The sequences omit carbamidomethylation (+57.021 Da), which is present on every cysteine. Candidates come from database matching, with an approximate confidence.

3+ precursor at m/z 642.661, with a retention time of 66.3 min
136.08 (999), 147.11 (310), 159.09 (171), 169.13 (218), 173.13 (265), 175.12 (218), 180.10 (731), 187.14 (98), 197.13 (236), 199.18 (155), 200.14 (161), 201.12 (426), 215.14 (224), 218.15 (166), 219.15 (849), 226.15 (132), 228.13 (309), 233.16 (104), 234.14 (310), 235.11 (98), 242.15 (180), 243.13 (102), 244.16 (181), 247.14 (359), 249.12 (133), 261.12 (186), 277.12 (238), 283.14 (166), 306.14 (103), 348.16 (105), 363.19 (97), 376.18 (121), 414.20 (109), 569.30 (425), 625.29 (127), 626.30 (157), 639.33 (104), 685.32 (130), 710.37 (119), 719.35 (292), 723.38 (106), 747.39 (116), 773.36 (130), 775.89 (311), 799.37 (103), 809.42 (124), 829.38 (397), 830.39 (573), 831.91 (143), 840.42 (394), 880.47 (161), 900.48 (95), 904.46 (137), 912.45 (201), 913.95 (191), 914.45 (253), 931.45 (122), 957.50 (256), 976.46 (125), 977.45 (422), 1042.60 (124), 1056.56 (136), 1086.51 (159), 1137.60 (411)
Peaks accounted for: 147.11 (y1 +K), 234.14 (y2 +S), 363.19 (y3 +E), 639.33 (y5 +YL), 799.37 (y6 +C), 912.45 (y7 +L), 1137.60 (y9 +PK), 569.30 (y9++), 719.35 (y12++ +AND), 775.89 (y13++ +L), 840.42 (y14++ +E), 913.95 (y15++ +F), 247.14 (b2 +VF), 831.91 (y14-NH3++), 219.15 (a2), 414.20 (LAND internal), 136.08 (Imm-Y), 914.45 (y15++ M+1)
Sequence: VFELANDPKLCYLESK
Estimated probability: 99%
Modified residues: only the fixed ones
Molecular formula: C87H136N20O27S
Calculated mass: 1924.9605 Da
Backbone bonds with an ion: 11 of 15
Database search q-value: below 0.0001
Organism: Nasonia vitripennis
Residues the ladder does not order: A5-D7, P8-K9, Y12-L13

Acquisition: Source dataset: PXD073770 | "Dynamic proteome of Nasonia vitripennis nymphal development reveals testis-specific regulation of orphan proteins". Sample source (organism): Nasonia vitripennis. The sample was digested using trypsin. The peptides were measured on Q Exactive HF.